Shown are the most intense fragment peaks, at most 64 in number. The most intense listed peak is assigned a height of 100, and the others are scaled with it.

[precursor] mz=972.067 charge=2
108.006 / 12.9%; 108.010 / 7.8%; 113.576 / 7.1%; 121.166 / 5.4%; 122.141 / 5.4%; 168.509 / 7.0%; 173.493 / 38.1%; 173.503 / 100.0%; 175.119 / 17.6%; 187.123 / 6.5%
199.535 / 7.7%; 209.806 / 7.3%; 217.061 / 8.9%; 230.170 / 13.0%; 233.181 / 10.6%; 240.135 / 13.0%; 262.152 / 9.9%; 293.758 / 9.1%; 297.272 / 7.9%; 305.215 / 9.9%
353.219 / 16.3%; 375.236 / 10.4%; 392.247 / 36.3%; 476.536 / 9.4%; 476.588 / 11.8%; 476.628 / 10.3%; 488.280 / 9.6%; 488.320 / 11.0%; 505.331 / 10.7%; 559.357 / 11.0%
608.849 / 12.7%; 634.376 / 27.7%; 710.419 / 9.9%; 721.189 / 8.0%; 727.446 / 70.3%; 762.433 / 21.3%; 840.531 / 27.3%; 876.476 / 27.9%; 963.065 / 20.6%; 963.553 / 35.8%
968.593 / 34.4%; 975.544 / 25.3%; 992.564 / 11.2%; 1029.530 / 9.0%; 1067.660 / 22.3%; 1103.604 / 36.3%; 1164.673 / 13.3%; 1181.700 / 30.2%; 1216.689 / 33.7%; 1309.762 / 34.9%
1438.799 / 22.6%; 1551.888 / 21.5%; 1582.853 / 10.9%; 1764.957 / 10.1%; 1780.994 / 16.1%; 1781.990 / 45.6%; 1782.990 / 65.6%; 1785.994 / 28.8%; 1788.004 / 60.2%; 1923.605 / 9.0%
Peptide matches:
1. (tmtpro)-SLEQNVQLPAALLSR (firm, 99%)
Elemental formula: C79[13C]7H148N22[15N]2O26
Monoisotopic mass: 1942.1172 Da
Cleavages seen: 13 of 14
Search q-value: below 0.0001
Protein: DNA replication licensing factor MCM7 (Mcm7, Q61881)
Organism: Mus musculus
Order taken from the database: P9-A10
Assigned peaks:
ion	m/z
y7+	727.45
b1+	392.25
b7+	1103.60
precursor-NH3++	963.55
y12+	1309.76
y9+	968.59
b8+	1216.69
y11+	1181.70
b5+	876.48
b3+	634.38
y8+	840.53
b6+	975.54
y13+	1438.80
y10+	1067.66
y14+	1551.89
b4+	762.43
precursor-H2O++	963.07
y1+	175.12
int(LPAA)	353.22
y11-NH3+	1164.67
int(PAA)	240.14
y5+	559.36
y4+	488.32
b2+	505.33
y3+	375.24
y7-NH3+	710.42
whole tag	305.22
y2+	262.15

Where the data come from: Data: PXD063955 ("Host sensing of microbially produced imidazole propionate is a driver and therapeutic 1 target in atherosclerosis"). The sample under study is from Mus musculus. Proteins were proteolysed with trypsin. The instrument in this experiment was Orbitrap Fusion; ions were fragmented by HCD.